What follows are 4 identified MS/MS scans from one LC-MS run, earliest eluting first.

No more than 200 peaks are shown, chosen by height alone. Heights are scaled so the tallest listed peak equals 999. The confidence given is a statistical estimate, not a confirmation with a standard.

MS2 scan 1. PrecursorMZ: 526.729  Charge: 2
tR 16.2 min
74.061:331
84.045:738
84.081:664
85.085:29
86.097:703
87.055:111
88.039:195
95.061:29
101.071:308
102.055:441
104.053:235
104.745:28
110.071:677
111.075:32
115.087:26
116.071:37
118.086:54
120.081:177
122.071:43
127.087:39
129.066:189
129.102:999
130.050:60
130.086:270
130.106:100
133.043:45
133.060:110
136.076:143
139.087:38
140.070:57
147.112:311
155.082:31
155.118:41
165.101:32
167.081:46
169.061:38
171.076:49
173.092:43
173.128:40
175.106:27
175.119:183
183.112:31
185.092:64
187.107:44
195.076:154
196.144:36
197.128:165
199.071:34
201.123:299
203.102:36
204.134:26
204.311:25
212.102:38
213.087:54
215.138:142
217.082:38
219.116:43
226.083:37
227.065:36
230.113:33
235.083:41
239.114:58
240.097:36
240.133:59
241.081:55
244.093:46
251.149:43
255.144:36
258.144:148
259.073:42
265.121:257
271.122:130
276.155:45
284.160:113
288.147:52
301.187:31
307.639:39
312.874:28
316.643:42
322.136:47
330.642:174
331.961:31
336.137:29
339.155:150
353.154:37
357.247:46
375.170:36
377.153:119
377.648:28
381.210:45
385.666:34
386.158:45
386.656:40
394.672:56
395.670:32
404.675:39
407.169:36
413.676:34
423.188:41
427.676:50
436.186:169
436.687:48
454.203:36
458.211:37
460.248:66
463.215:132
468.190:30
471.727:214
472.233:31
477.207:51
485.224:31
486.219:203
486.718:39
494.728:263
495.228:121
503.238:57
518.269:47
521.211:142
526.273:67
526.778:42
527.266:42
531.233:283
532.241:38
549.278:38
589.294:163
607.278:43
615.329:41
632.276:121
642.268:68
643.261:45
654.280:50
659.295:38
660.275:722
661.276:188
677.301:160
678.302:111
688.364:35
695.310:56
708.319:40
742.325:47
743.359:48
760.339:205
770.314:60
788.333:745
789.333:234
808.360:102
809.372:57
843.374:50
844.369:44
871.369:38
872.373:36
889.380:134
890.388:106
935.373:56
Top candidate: MRNEEQM[Oxidation]V
Posterior probability: 98%
Not ruled out: none in contention
Matched intensity: 36%
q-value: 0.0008
Source protein: non-specific serine/threonine protein kinase (MEDL_32996, A0A8S3SMZ9)
Marked peaks: 118.086 -> y1 +V, 265.121 -> y2 +M[Oxidation], 288.147 -> b2 +MR, 531.233 -> b4 +NE, 660.275 -> b5 +E, 330.642 -> b5++, 788.333 -> b6 +Q, 394.672 -> b6++, 935.373 -> b7 +M[Oxidation], 468.190 -> b7++, 201.123 -> y2-CH4SO, 375.170 -> y3-H2O, 271.122 -> b2-NH3, 642.268 -> b5-H2O, 770.314 -> b6-H2O, 385.666 -> b6-H2O++, 386.158 -> b6-NH3++, 871.369 -> b7-CH4SO, 503.238 -> a4, 632.276 -> a5, 760.339 -> a6, 494.728 -> precursor-CH4SO++, 84.045 -> Imm-E-H2O, 87.055 -> Imm-N, 101.071 -> Imm-Q, 102.055 -> Imm-E, 104.053 -> Imm-M, 386.656 -> b6-NH3++ M+1, 495.228 -> precursor-CH4SO++ M+1, 532.241 -> b4 M+1, 661.276 -> b5 M+1, 789.333 -> b6 M+1, 872.373 -> b7-CH4SO M+1

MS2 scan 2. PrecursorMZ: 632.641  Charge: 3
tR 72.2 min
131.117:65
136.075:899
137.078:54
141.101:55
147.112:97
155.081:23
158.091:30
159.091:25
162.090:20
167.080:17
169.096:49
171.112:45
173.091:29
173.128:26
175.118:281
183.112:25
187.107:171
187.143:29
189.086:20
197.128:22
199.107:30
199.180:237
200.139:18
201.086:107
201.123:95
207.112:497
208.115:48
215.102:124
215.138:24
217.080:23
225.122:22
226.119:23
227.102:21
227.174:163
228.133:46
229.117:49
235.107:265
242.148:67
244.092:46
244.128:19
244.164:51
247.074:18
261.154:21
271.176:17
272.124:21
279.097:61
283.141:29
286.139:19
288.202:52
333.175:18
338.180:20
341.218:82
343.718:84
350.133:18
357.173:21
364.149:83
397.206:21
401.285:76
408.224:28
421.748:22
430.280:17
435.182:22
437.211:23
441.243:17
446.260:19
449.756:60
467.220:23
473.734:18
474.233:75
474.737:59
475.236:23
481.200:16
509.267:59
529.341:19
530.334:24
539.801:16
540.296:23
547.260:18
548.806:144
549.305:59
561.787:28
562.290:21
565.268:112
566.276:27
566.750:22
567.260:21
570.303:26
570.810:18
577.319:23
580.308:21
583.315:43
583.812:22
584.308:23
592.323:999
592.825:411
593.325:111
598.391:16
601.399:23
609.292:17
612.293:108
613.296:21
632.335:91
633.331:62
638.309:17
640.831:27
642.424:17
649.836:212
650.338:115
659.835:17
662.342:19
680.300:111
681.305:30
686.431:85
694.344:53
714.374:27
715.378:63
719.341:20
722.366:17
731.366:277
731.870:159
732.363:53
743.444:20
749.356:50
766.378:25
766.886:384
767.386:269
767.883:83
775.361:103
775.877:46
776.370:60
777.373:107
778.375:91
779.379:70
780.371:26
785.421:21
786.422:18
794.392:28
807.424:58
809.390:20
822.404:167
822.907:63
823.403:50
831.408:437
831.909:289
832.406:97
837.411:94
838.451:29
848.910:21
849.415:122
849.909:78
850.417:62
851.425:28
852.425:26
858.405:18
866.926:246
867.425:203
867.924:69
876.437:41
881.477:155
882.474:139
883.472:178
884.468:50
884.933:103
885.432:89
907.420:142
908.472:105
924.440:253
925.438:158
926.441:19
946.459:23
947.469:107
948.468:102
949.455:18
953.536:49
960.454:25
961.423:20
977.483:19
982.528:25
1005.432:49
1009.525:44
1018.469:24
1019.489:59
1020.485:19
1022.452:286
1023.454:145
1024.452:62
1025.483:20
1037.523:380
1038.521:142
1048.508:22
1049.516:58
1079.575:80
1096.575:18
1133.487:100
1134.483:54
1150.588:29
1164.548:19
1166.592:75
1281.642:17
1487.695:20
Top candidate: YAEAYDSPTPDRELLR
Posterior probability: 99%
Not ruled out: none in contention
Matched intensity: 54%
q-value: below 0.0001
Marked peaks: 175.118 -> y1 +R, 288.202 -> y2 +L, 401.285 -> y3 +L, 686.431 -> y5 +RE, 343.718 -> y5++, 449.756 -> y7++ +PD, 548.806 -> y9++ +PT, 592.323 -> y10++ +S, 649.836 -> y11++ +D, 731.366 -> y12++ +Y, 766.886 -> y13++ +A, 831.408 -> y14++ +E, 866.926 -> y15++ +A, 235.107 -> b2 +YA, 364.149 -> b3 +E, 435.182 -> b4 +A, 158.091 -> y1-NH3, 271.176 -> y2-NH3, 881.477 -> y7-NH3, 441.243 -> y7-NH3++, 982.528 -> y8-NH3, 1079.575 -> y9-NH3, 539.801 -> y9-H2O++, 540.296 -> y9-NH3++, 583.315 -> y10-H2O++, 1281.642 -> y11-NH3, 640.831 -> y11-H2O++, 722.366 -> y12-H2O++, 822.404 -> y14-H2O++, 858.405 -> y15-NH3++, 207.112 -> a2, 171.112 -> internal PT-CO, 173.091 -> internal AE-CO, 199.107 -> internal PT, 199.180 -> internal LL-CO, 201.086 -> internal AE, 227.174 -> internal LL, 272.124 -> internal AEA, 279.097 -> internal YD, 286.139 -> internal SPT, 350.133 -> internal AYD, 136.075 -> Imm-Y, 137.078 -> Imm-Y M+1, 208.115 -> a2 M+1, 549.305 -> y9++ M+1, 583.812 -> y10-H2O++ M+1, 584.308 -> y10-H2O++ M+2, 592.825 -> y10++ M+1, 593.325 -> y10++ M+2, 650.338 -> y11++ M+1, 731.870 -> y12++ M+1, 767.386 -> y13++ M+1, 767.883 -> y13++ M+2, 822.907 -> y14-H2O++ M+1, 823.403 -> y14-H2O++ M+2, 831.909 -> y14++ M+1, 832.406 -> y14++ M+2, 867.425 -> y15++ M+1, 867.924 -> y15++ M+2, 882.474 -> y7-NH3 M+1

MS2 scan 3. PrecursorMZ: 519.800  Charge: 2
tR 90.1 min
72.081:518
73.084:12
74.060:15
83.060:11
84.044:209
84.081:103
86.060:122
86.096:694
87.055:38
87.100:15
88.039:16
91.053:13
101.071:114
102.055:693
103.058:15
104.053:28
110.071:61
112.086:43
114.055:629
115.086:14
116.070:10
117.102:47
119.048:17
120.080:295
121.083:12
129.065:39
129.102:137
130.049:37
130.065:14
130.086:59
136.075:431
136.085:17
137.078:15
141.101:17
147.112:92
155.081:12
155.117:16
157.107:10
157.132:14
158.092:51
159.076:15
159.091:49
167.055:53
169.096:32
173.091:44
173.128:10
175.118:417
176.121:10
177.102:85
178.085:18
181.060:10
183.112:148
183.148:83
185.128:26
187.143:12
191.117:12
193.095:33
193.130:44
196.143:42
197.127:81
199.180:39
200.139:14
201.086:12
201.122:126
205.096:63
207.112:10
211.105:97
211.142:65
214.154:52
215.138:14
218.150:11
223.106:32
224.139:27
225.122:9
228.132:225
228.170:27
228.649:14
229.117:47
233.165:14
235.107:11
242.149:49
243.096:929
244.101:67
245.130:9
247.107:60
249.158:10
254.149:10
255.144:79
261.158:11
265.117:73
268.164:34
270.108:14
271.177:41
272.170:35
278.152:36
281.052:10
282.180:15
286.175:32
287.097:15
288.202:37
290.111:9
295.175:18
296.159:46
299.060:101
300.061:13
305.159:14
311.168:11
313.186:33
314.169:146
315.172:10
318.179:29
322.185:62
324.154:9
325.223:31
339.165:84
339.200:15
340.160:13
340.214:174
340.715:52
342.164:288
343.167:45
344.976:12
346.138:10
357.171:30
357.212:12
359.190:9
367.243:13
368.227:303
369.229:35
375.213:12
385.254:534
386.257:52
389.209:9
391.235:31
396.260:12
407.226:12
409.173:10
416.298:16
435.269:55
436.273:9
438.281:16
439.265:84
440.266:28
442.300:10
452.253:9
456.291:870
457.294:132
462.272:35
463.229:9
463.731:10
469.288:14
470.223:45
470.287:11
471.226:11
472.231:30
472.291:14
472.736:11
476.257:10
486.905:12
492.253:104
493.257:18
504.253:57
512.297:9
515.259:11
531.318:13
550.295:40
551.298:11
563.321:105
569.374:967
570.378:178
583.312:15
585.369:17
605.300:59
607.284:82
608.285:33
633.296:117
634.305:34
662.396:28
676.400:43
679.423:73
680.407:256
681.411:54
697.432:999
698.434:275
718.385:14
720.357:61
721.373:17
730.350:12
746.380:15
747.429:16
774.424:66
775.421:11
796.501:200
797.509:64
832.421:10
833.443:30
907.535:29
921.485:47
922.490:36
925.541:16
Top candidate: [Acetyl]-AEVQIAPLR
Posterior probability: 99%
Not ruled out: none in contention
Matched intensity: 68%
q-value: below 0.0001
Source protein: PRA1 family protein (MEDL_30735, A0A8S3S7D5)
Marked peaks: 175.118 -> y1 +R, 288.202 -> y2 +L, 385.254 -> y3 +P, 456.291 -> y4 +A, 228.649 -> y4++, 569.374 -> y5 +I, 697.432 -> y6 +Q, 796.501 -> y7 +V, 925.541 -> y8 +E, 114.055 -> b1 +[Acetyl]-A, 243.096 -> b2 +E, 342.164 -> b3 +V, 470.223 -> b4 +Q, 157.107 -> y1-H2O, 158.092 -> y1-NH3, 271.177 -> y2-NH3, 367.243 -> y3-H2O, 368.227 -> y3-NH3, 438.281 -> y4-H2O, 439.265 -> y4-NH3, 680.407 -> y6-NH3, 907.535 -> y8-H2O, 324.154 -> b3-H2O, 86.060 -> a1, 314.169 -> a3, 141.101 -> internal AP-CO, 157.132 -> internal IA-CO, 169.096 -> internal AP, 183.148 -> internal PL-CO, 185.128 -> internal IA, 200.139 -> internal VQ-CO, 201.122 -> internal EV-CO, 211.105 -> internal EV-H2O, 211.142 -> internal PL, 214.154 -> internal QI-CO, 228.132 -> internal VQ, 229.117 -> internal EV, 242.149 -> internal QI, 282.180 -> internal IAP, 313.186 -> internal QIA, 72.081 -> Imm-V, 84.044 -> Imm-E-H2O, 86.096 -> Imm-L/I, 101.071 -> Imm-Q, 102.055 -> Imm-E, 112.086 -> Imm-R-NH3, 73.084 -> Imm-V M+1, 87.100 -> Imm-L/I M+1, 103.058 -> Imm-E M+1, 176.121 -> y1 M+1, 244.101 -> b2 M+1, 315.172 -> a3 M+1, 343.167 -> b3 M+1, 369.229 -> y3-NH3 M+1, 386.257 -> y3 M+1, 440.266 -> y4-NH3 M+1, 457.294 -> y4 M+1, 471.226 -> b4 M+1, 570.378 -> y5 M+1, 681.411 -> y6-NH3 M+1, 698.434 -> y6 M+1, 797.509 -> y7 M+1
Likely co-fragmented peptide: ARFEELNM[Oxidation]DLFR, 3+, precursor 519.59. Ions: 322.185 -> y2, 375.213 -> b3, 435.269 -> y3, 504.253 -> b4, 550.295 -> y4, 633.296 -> b5, 746.380 -> b6

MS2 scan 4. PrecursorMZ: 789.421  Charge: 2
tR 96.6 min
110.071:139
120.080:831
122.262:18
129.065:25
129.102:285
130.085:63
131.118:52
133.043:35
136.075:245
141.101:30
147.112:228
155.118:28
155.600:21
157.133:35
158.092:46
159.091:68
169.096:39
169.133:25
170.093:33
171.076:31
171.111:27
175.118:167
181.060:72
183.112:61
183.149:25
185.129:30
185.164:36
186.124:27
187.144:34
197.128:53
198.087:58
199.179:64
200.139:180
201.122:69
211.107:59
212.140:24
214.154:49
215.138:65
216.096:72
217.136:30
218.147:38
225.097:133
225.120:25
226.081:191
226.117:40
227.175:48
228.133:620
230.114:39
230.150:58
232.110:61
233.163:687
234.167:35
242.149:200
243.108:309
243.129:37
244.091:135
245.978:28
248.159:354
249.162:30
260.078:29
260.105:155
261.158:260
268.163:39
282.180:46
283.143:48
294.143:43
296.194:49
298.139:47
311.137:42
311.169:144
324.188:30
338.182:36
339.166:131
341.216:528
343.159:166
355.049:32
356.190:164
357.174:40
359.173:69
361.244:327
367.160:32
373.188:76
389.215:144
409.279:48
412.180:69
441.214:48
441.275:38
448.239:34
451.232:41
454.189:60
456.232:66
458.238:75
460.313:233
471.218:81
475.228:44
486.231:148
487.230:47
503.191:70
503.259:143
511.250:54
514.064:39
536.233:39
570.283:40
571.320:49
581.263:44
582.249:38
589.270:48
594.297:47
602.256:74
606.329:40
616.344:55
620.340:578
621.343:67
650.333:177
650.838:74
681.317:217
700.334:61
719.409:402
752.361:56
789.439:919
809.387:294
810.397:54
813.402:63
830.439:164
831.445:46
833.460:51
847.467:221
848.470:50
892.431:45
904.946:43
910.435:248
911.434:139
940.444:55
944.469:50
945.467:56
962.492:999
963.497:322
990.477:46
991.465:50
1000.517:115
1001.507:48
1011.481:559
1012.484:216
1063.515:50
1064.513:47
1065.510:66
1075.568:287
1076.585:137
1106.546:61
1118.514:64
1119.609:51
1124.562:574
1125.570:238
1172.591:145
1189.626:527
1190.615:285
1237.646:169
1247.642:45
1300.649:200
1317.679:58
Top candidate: FLQNIDQVC[Carbamidomethyl]VLTK
Posterior probability: 99%
Not ruled out: none in contention
Matched intensity: 53%
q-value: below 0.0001
Source protein: Uncharacterized protein (MEDL_34138, A0A8S3SII0)
Marked peaks: 147.112 -> y1 +K, 248.159 -> y2 +T, 361.244 -> y3 +L, 460.313 -> y4 +V, 620.340 -> y5 +C[Carbamidomethyl], 719.409 -> y6 +V, 847.467 -> y7 +Q, 962.492 -> y8 +D, 1075.568 -> y9 +I, 1189.626 -> y10 +N, 1317.679 -> y11 +Q, 261.158 -> b2 +FL, 389.215 -> b3 +Q, 503.259 -> b4 +N, 616.344 -> b5 +I, 129.102 -> y1-H2O, 130.085 -> y1-NH3, 230.150 -> y2-H2O, 830.439 -> y7-NH3, 945.467 -> y8-NH3, 1172.591 -> y10-NH3, 1300.649 -> y11-NH3, 650.333 -> y11-H2O++, 486.231 -> b4-NH3, 233.163 -> a2, 187.144 -> internal LT-CO, 197.128 -> internal LT-H2O, 200.139 -> internal NI-CO, 214.154 -> internal LQ-CO, 215.138 -> internal LT, 216.096 -> internal DQ-CO, 228.133 -> internal NI, 232.110 -> internal VC[Carbamidomethyl]-CO, 242.149 -> internal LQ, 243.108 -> internal QN, 244.091 -> internal DQ, 260.105 -> internal VC[Carbamidomethyl], 343.159 -> internal NID, 356.190 -> internal LQN, 357.174 -> internal IDQ, 359.173 -> internal VC[Carbamidomethyl]V, 373.188 -> internal C[Carbamidomethyl]VL, 471.218 -> internal QNID, 487.230 -> internal QVC[Carbamidomethyl]V, 503.191 -> internal DQVC[Carbamidomethyl], 120.080 -> Imm-F, 133.043 -> Imm-C(cam), 234.167 -> a2 M+1, 249.162 -> y2 M+1, 621.343 -> y5 M+1, 650.838 -> y11-H2O++ M+1, 831.445 -> y7-NH3 M+1, 848.470 -> y7 M+1, 963.497 -> y8 M+1

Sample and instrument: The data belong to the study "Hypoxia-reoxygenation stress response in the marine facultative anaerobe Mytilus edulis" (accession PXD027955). The sample was obtained from Mytilus edulis. Conditions of this sample: material: digestive gland mitochondria; extract: phosphoprotein enrichment; treatment: hypoxia-reoxygenation (10 min anoxia, 15 min reoxygenation). The proteins had been digested by trypsin. MS used: Q Exactive.